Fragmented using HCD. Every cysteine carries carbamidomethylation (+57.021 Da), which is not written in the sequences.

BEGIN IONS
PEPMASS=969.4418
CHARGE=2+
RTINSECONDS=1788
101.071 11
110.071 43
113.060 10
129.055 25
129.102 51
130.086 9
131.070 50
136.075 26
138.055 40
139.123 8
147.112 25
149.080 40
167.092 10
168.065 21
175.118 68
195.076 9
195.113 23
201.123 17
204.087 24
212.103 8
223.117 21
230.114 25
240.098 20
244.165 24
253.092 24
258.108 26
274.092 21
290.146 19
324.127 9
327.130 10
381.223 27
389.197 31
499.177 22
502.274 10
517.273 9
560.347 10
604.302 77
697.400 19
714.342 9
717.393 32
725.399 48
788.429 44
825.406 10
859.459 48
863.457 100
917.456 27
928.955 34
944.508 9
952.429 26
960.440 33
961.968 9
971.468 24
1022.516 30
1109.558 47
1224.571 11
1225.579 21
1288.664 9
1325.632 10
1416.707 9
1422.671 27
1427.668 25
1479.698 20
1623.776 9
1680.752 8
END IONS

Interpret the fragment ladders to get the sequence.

Precursor: m/z 969.4418; charge: 2+; neutral mass: 1936.869 Da.

We read the y series from the C-terminus, starting from water plus a proton (19.018):
y1 175.118: +156.100 = R
y2 290.146: +115.028 = D
y4 517.273: +227.127 = a gap that could be A + R, or L/I + N, or Q + V
y5 604.302: +87.029 = S
y6 717.393: +113.091 = L/I
y7 788.429: +71.036 = A
y8 859.459: +71.030 = A
y9 1022.516: +163.057 = Y
y10 1109.558: +87.042 = S
y11 1224.571: +115.013 = D
y12 1325.632: +101.061 = T
y13 1422.671: +97.039 = P
y14 1479.698: +57.027 = G
From the final y ion to the full peptide (MH+): 458.18 = an unread stretch

So far the sequence reads [gap 458.18]GPTDSYAALS[gap 227.127]DR, with masses in place of the unread parts. Any L could be I.

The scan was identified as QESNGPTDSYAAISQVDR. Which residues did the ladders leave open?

- QESN: calculated 458.176, observed 458.18
- QV: calculated 227.127, observed 227.127
Whole peptide: calculated 1936.876 Da, measured 1936.869.

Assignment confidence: near certain
Identified fragments: 175.118 [y1] | 290.146 [y2] | 517.273 [y4] | 604.302 [y5] | 717.393 [y6] | 788.429 [y7] | 859.459 [y8] | 1022.516 [y9] | 1109.558 [y10] | 1224.571 [y11] | 1325.632 [y12] | 1422.671 [y13] | 1479.698 [y14] | 1680.752 [y16] | 258.108 [b2] | 240.098 [b2-H2O] | 327.130 [b3-H2O] | 499.177 [b5-NH3] | 101.071 [a1] | 230.114 [a2] | 960.440 [precursor-H2O 2+] | 136.075 [Y immonium]